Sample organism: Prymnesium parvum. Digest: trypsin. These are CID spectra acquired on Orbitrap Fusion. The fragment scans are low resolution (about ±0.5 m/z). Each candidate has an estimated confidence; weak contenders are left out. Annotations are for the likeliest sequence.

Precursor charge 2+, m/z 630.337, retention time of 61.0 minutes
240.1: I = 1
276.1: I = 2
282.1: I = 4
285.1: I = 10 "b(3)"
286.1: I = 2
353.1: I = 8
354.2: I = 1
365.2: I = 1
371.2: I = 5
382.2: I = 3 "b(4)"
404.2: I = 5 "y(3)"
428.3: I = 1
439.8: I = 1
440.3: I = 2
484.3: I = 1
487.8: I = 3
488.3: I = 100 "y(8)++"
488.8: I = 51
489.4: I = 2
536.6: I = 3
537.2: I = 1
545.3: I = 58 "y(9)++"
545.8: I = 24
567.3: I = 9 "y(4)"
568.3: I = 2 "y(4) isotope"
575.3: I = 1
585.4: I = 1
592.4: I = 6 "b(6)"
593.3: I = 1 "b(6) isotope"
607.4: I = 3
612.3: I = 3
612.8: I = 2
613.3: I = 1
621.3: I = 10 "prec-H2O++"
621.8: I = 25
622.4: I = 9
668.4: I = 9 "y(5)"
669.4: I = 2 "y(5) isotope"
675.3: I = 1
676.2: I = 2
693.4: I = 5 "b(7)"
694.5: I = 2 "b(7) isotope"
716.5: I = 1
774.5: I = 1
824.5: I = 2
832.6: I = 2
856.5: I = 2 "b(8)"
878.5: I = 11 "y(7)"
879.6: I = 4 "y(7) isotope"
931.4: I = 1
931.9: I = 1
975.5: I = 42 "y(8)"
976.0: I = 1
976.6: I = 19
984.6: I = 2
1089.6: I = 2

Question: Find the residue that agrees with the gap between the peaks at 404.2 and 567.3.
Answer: The interval measures 163.1 and matches tyrosine (Y), residue mass 163.1.

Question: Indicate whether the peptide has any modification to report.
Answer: Negative.

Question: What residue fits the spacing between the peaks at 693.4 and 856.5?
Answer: The spacing of 163.1 matches tyrosine (Y), whose residue mass is 163.1.

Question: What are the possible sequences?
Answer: GLNPPITYQTR
Confidence: high

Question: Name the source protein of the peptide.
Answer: GH16 domain-containing protein (AB1Y20_003071, A0AB34JCJ9), residues 585 to 595.

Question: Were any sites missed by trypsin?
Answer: No missed sites.